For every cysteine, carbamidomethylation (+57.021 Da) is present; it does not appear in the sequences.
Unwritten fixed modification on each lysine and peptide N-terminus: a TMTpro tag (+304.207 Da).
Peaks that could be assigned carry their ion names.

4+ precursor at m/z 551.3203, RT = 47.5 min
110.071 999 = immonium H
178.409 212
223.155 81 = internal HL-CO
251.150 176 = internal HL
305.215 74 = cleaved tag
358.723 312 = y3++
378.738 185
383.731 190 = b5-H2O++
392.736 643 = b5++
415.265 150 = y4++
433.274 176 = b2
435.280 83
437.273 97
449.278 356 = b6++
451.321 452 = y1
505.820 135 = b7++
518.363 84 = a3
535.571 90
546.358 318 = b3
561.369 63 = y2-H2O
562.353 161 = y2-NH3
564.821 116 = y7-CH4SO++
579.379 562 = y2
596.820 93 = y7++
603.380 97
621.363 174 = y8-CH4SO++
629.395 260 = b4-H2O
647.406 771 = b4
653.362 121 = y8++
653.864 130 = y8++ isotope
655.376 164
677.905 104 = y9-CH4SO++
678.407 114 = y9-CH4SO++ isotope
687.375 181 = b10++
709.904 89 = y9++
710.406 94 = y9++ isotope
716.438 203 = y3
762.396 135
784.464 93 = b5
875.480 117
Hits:
1. AGLTHLITM[+15.9949]DLHQK: 0.65
2. AGLTHIITM[+15.9949]DLHQK: 0.35
The sequence fits with Ile and with Leu.
Neutral mass: 2201.252 Da

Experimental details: The sample comes from Homo sapiens. Experimental condition: strain: HCT116; material: cell lysate; extract: soluble fraction after 48-58 °C heat gradient; multiplexed treatments: water control, O-acetyl-ADP-ribose, ADP-ribose, nicotinamide, NAD, AMP (1 mM each). Digestion of the proteins employed trypsin. Instrument: Orbitrap Fusion Lumos (fragmentation by HCD).